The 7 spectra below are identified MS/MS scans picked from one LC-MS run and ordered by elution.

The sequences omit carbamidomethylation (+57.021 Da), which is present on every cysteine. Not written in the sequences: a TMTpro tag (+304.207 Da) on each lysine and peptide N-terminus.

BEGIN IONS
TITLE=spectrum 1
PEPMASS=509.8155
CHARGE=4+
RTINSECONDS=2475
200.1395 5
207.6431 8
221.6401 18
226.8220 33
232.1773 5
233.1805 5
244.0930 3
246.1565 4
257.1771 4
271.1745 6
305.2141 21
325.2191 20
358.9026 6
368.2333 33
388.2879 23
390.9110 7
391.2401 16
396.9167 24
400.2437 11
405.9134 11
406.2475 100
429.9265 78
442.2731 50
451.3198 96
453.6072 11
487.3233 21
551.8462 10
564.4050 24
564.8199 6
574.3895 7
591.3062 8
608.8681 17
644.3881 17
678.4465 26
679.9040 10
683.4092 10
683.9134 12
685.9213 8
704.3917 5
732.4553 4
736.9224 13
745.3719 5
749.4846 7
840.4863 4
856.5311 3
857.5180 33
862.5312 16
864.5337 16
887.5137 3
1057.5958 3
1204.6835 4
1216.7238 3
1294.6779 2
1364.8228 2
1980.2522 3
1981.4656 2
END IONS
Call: HVKENAANIK (very strong, 99%)
PTMs: only the fixed ones
Calculated mass: 2035.2360 Da
Bonds covered: 9 of 9
Peak labels: 221.6401 (b1++), 244.0930 (EN internal), 271.1745 (b2++), 305.2141 (whole tag), 325.2191 (b3+++), 368.2333 (b4+++), 406.2475 (b5+++), 429.9265 (b6+++), 442.2731 (b1), 451.3198 (y1), 453.6072 (b7+++), 487.3233 (b3++), 551.8462 (b4++), 564.4050 (y2), 608.8681 (b5++), 644.3881 (b6++), 678.4465 (y3), 679.9040 (b7++), 732.4553 (y4-NH3), 736.9224 (b8++), 749.4846 (y4), 1216.7238 (b5)

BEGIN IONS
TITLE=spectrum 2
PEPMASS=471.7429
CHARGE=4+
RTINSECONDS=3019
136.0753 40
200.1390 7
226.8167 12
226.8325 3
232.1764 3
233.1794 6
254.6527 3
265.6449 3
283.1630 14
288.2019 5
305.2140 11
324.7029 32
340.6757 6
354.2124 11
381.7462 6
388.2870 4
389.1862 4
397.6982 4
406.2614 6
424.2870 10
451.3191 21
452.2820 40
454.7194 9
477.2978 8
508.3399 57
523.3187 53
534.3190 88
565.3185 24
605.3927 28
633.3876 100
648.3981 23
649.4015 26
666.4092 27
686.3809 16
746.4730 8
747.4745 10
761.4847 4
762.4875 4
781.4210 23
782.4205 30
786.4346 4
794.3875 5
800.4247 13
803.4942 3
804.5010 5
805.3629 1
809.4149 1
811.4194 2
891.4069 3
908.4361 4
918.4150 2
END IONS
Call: FAYNINNNGHM(+15.99)LR (strong, 90%)
PTMs: oxidation on M11
Calculated mass: 1882.9433 Da
Bonds covered: 5 of 12
Peak labels: 136.0753 (imm. Y), 288.2019 (y2), 305.2140 (whole tag), 424.2870 (a1), 452.2820 (b1), 523.3187 (b2), 565.3185 (y5-CH4SO), 686.3809 (b3), 782.4205 (b4-H2O), 800.4247 (b4)
Probable second peptide in the scan: TAGVIGTGK, 3+, precursor 471.30. Ions: 451.3191 (y1), 477.2978 (b2), 508.3399 (y2), 534.3190 (b3), 633.3876 (b4), 666.4092 (y4), 746.4730 (b5), 803.4942 (b6)

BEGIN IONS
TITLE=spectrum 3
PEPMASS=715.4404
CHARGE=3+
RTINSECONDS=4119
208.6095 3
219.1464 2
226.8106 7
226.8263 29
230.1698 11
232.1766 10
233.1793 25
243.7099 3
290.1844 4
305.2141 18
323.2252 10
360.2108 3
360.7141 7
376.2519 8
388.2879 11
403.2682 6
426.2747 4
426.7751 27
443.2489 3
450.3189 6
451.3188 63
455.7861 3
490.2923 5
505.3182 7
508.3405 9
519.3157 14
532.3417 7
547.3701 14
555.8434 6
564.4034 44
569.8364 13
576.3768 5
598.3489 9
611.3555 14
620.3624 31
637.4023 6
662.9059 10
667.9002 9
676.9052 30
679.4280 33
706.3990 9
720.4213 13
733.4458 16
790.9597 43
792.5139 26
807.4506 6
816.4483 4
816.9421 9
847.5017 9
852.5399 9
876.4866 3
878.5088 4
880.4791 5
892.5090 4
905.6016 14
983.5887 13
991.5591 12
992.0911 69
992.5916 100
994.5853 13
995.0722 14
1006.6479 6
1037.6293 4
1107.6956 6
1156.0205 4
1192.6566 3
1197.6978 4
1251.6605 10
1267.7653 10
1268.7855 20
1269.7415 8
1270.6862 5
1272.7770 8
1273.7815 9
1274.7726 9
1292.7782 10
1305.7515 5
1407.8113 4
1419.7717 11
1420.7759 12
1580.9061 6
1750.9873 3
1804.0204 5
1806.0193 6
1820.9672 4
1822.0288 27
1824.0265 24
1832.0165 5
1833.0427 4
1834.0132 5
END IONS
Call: KDGQTTLLDLK (very strong, 99%)
PTMs: only the fixed ones
Calculated mass: 2143.3034 Da
Bonds covered: 9 of 10
Peak labels: 305.2141 (whole tag), 426.7751 (b2++), 443.2489 (TLLD internal), 451.3188 (y1), 519.3157 (b4++), 547.3701 (y2-NH3), 564.4034 (y2), 569.8364 (b5++), 611.3555 (b6-H2O++), 620.3624 (b6++), 667.9002 (b7-H2O++), 676.9052 (b7++), 679.4280 (y3), 733.4458 (b8++), 790.9597 (b9++), 792.5139 (y4), 847.5017 (b10++), 852.5399 (b2), 905.6016 (y5), 1006.6479 (y6), 1037.6293 (b4), 1107.6956 (y7), 1274.7726 (y9-H2O), 1292.7782 (y9), 1407.8113 (y10), 1580.9061 (b9)

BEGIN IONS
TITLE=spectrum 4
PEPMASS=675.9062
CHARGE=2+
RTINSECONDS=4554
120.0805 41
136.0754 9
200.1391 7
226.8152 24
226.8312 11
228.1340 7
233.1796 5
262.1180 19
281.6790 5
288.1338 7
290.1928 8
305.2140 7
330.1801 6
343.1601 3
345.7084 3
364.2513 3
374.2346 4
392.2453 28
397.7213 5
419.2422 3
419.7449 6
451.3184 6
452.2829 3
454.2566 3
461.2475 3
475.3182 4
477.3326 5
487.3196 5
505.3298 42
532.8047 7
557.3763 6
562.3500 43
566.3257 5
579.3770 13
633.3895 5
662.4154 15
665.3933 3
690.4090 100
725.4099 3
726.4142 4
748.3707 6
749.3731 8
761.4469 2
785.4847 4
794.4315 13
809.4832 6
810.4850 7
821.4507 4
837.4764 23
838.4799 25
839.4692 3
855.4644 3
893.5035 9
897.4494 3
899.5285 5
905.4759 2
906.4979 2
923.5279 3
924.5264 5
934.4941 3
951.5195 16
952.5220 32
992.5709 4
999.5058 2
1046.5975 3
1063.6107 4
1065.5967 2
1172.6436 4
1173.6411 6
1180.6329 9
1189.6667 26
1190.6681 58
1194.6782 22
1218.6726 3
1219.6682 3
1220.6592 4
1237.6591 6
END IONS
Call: FNVEVVAIR (strong, 90%)
PTMs: only the fixed ones
Calculated mass: 1349.7992 Da
Bonds covered: 7 of 8
Peak labels: 120.0805 (imm. F), 305.2140 (whole tag), 452.2829 (b1), 557.3763 (y5), 566.3257 (b2), 665.3933 (b3), 785.4847 (y7), 794.4315 (b4), 893.5035 (b5), 899.5285 (y8), 992.5709 (b6), 1063.6107 (b7)

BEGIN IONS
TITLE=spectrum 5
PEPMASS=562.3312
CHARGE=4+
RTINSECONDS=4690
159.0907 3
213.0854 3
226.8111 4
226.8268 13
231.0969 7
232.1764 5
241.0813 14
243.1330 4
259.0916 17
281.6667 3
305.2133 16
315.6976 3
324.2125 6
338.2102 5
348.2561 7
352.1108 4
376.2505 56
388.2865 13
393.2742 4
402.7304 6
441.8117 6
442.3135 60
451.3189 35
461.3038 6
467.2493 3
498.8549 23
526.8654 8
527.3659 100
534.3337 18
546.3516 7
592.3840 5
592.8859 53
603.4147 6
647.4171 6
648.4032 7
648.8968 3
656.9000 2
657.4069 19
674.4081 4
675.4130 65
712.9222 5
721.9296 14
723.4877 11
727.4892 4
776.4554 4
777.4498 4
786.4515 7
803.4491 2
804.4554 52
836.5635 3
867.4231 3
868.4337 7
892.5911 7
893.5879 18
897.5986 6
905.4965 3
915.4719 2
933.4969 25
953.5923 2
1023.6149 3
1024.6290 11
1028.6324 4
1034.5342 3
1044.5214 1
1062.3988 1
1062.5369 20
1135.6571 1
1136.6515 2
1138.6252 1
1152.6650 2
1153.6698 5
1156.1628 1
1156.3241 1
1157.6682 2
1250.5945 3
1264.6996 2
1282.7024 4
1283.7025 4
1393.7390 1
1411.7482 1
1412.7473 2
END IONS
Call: AWLEEEMGIKK (very strong, 99%)
PTMs: only the fixed ones
Calculated mass: 2245.2962 Da
Bonds covered: 9 of 10
Peak labels: 159.0907 (imm. W), 231.0969 (EE-CO internal), 241.0813 (EE-H2O internal), 243.1330 (LE internal), 259.0916 (EE internal), 305.2133 (whole tag), 348.2561 (a1), 376.2505 (b1), 442.3135 (y2++), 451.3189 (y1), 498.8549 (y3++), 527.3659 (y4++), 534.3337 (a2), 592.8859 (y5++), 603.4147 (GIK internal), 647.4171 (a3), 648.4032 (y6-H2O++), 648.8968 (y6-NH3++), 657.4069 (y6++), 675.4130 (b3), 712.9222 (y7-H2O++), 721.9296 (y7++), 776.4554 (a4), 777.4498 (y8-H2O++), 786.4515 (y8++), 804.4554 (b4), 905.4965 (a5), 933.4969 (b5), 1044.5214 (b6-H2O), 1062.5369 (b6), 1250.5945 (b8)

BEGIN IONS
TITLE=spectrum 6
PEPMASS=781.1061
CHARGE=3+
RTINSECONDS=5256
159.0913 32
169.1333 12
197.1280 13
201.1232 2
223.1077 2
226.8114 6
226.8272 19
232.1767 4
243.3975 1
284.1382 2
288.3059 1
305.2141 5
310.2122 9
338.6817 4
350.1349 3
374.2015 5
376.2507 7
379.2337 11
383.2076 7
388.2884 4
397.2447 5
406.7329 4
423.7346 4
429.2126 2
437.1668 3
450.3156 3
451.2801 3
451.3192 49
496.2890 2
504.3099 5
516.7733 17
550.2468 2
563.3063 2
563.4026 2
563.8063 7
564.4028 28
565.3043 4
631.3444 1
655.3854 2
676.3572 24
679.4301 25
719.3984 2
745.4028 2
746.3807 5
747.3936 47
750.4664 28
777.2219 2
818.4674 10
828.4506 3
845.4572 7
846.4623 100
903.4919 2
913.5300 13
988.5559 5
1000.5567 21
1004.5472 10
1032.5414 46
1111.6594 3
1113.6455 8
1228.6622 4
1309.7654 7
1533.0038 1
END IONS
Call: AQGDAVWPVLSYADIK (very strong, 99%)
PTMs: only the fixed ones
Calculated mass: 2340.2975 Da
Bonds covered: 13 of 15
Peak labels: 159.0913 (imm. W), 169.1333 (PV-CO internal), 197.1280 (PV internal), 201.1232 (LS internal), 284.1382 (WP internal), 305.2141 (whole tag), 310.2122 (PVL internal), 350.1349 (YAD internal), 376.2507 (b1), 383.2076 (VWP internal), 397.2447 (PVLS internal), 437.1668 (SYAD internal), 451.3192 (y1), 496.2890 (WPVL internal), 504.3099 (b2), 564.4028 (y2), 631.3444 (PVLSYA internal), 655.3854 (y9++), 676.3572 (b4), 679.4301 (y3), 719.3984 (a5), 747.3936 (b5), 750.4664 (y4), 818.4674 (a6), 828.4506 (b6-H2O), 846.4623 (b6), 913.5300 (y5), 1000.5567 (y6), 1004.5472 (a7), 1032.5414 (b7), 1113.6455 (y7), 1228.6622 (b9), 1309.7654 (y9)

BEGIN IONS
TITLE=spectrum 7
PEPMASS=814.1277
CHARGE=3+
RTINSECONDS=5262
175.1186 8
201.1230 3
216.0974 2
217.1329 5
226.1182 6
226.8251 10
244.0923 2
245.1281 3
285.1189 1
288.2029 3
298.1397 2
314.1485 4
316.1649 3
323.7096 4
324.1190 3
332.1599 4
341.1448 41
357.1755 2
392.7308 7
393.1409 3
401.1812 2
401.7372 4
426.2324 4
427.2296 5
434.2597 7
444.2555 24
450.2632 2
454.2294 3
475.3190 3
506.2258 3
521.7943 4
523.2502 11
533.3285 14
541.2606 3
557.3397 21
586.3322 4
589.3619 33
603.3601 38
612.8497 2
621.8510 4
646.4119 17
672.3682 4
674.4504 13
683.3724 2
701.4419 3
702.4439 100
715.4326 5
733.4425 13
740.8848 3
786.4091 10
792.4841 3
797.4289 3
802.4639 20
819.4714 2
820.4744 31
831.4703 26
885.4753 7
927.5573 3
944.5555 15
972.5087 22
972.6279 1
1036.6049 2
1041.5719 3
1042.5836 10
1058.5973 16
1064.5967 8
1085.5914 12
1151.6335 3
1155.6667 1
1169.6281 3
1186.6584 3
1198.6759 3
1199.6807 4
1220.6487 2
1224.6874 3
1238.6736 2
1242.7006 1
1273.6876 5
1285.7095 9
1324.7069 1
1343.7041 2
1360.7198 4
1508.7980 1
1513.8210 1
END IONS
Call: GLNIPQDISLISVNDIPTAR (very strong, 99%)
PTMs: only the fixed ones
Calculated mass: 2439.3658 Da
Bonds covered: 15 of 19
Peak labels: 175.1186 (y1), 341.1448 (PQD internal), 357.1755 (QDI internal), 427.2296 (y4-NH3), 444.2555 (y4), 454.2294 (IPQD internal), 475.3190 (b2), 541.2606 (PQDIS internal), 557.3397 (y5), 589.3619 (b3), 672.3682 (y6), 674.4504 (a4), 702.4439 (b4), 786.4091 (y7), 885.4753 (y8), 927.5573 (b6), 972.5087 (y9), 1042.5836 (b7), 1085.5914 (y10), 1155.6667 (b8), 1198.6759 (y11), 1199.6807 (y11 isotope), 1224.6874 (b9-H2O), 1242.7006 (b9), 1285.7095 (y12), 1513.8210 (y14)

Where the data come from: Proteins were cut into peptides with trypsin. The measurements were made on Orbitrap Fusion Lumos.